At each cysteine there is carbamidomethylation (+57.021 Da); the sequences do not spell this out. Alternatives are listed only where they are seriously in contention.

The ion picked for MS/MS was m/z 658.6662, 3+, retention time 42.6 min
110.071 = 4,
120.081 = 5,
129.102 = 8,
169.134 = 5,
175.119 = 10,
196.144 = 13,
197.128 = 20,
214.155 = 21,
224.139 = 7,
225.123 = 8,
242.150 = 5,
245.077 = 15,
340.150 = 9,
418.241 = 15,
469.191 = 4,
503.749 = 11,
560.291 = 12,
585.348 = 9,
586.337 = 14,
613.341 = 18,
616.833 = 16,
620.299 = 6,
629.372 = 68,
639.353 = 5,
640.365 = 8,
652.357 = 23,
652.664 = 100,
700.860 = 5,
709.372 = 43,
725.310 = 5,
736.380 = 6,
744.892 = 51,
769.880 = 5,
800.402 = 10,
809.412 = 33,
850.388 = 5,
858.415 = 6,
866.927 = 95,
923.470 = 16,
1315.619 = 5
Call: QLDEANALLRTESDTAAR (high, 99%)
Mods: none
Precursor error: -2.3 ppm
Explained intensity: 75%
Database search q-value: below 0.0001
Neutral mass: 1972.977 Da
Residues whose order the peaks leave open: T11-E12, S13-D14, T15-A17
Peak assignments: y1 at 175.119, a2 at 214.155, b2-H2O at 224.139, b2-NH3 at 225.123, b2 at 242.150, int DE at 245.077, b3-NH3 at 340.150, y4 at 418.241, b4-NH3 at 469.191, y9++ at 503.749, y10++ at 560.291, y11++ at 616.833, y6 at 620.299, y12++ at 652.357, parent-H2O+++ at 652.664, y13-NH3++ at 700.860, y13++ at 709.372, b7-NH3 at 725.310, y14-NH3++ at 736.380, y14++ at 744.892, b14-H2O++ at 769.880, y15-H2O++ at 800.402, y15++ at 809.412, y8 at 850.388, y16-NH3++ at 858.415, y16++ at 866.927, y17++ at 923.470

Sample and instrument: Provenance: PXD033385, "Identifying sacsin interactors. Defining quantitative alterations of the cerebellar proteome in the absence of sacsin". The study covers Homo sapiens and Mus musculus. Conditions of this sample: strain: C57BL/6; material: cerebellum; genotype: wild type; extract: whole tissue lysate (8 M urea); method: Orbitrap Exploris 480. Digestion protease: trypsin. The technique used to fragment the peptides was HCD.